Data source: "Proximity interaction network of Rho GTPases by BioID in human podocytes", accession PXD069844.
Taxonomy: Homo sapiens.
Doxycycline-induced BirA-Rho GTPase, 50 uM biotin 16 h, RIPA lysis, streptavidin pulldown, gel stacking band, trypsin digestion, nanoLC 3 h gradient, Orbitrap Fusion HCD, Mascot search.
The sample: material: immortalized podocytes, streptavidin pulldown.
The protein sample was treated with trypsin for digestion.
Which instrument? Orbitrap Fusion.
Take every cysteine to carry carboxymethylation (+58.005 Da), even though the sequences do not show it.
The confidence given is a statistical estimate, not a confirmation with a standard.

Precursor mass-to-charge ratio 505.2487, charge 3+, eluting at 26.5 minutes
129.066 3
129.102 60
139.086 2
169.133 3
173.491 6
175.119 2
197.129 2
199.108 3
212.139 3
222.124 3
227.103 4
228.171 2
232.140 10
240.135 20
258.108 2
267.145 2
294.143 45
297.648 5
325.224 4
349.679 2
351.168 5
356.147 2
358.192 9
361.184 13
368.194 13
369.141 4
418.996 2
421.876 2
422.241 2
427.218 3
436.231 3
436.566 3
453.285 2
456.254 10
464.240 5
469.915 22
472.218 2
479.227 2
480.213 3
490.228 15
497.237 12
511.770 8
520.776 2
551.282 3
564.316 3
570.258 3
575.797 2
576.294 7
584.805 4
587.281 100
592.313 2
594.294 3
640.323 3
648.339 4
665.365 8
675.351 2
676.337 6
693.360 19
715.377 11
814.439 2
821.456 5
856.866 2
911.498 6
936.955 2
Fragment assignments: -
Matches: not identified